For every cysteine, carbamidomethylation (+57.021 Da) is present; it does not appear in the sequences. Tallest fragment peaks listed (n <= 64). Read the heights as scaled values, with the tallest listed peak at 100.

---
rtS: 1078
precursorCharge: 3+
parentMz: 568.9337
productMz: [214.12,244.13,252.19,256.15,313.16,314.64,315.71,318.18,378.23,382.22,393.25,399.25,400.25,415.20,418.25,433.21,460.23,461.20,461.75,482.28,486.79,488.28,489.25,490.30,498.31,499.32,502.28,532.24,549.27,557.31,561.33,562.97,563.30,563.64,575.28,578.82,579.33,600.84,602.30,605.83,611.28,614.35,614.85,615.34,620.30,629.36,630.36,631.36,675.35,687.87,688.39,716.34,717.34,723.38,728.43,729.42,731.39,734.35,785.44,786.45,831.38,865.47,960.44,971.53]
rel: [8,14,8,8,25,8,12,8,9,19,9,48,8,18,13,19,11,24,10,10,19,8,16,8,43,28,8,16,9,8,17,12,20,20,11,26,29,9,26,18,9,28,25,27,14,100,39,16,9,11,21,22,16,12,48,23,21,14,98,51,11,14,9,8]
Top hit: QDSFAANWGVMVSHR
Conf.: 99%
Lower-ranked matches: none
Elemental formula: C74H109N23O22S
Backbone bonds with an ion: 11 of 14
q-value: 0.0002
Source protein: Enolase 2 (ENO2, P00925)
Residues: 361-375
Species: Saccharomyces cerevisiae
Neutral mass: 1703.779 Da
Cleavage: one end was not made by the enzyme
Order not shown by the fragments: Q1-D2, S13-R15
Assigned peaks: 244.13 [b2] | 313.16 [b3-H2O] | 382.22 [y3-NH3] | 393.25 [y7(2+)] | 399.25 [y3] | 400.25 [y3+i] | 460.23 [b4-H2O] | 489.25 [b9(2+)] | 498.31 [y4] | 532.24 [b5-NH3] | 549.27 [b5] | 563.30 [p-H2O(3+)] | 578.82 [y10(2+)] | 602.30 [b6-H2O] | 614.35 [y11(2+)] | 620.30 [b6] | 629.36 [y5] | 630.36 [y5+i] | 687.87 [y12(2+)] | 716.34 [b7-H2O] | 728.43 [y6] | 729.42 [y6+i] | 731.39 [y13(2+)] | 734.35 [b7] | 785.44 [y7] | 786.45 [y7+i] | 971.53 [y8]

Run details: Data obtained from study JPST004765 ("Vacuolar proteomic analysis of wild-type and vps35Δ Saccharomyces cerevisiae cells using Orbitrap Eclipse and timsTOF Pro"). Species sampled: Saccharomyces cerevisiae. Sample details: strain: BY4741; material: isolated vacuoles; genotype: wild type; time: stationary phase. The proteins underwent trypsin digestion. Fragment m/z values are accurate only to about 0.5.